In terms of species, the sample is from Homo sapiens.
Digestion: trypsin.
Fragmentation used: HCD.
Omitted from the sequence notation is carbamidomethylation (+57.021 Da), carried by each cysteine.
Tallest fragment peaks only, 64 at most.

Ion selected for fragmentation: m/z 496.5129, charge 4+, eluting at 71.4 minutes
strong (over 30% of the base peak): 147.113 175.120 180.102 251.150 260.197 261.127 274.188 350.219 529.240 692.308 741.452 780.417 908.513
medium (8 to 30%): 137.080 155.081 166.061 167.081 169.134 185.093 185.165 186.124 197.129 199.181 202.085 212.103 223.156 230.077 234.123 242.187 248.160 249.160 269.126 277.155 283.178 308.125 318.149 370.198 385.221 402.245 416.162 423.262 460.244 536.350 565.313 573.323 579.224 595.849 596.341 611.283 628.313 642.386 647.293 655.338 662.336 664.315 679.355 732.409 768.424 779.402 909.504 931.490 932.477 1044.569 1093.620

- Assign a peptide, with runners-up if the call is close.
  IM(+15.99)GPNYTPGKKEDLYLK
Certainty: very high, 99%

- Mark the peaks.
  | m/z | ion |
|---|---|
| 147.113 | y1 |
| 529.240 | b5 |
| 260.197 | y2 |
| 261.127 | b2 |
| 692.308 | b6 |
| 780.417 | y6 |
| 908.513 | y7 |
| 283.178 | PGK internal |
| 269.126 | GPN internal |
| 536.350 | y4 |
| 197.129 | b2-CH4SO |
| 628.313 | b6-CH4SO |
| 595.849 | y10²⁺ |
| 318.149 | b3 |
| 423.262 | y3 |
| 1093.620 | y9 |
| 655.338 | PGKKED internal |
| 242.187 | y2-H2O |
| 416.162 | M(+15.99)GPN internal |
| 664.315 | a6 |

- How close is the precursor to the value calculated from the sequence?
  Error +2.1 ppm vs. calculated m/z 496.5119.

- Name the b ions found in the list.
  b2, b3, b5 and b6.

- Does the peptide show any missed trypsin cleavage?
  2 altogether: after K10 and K11.

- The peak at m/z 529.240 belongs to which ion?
  m/z 529.240 is labelled b5, which refers to the first 5 residues (IMGPN), charge 1+.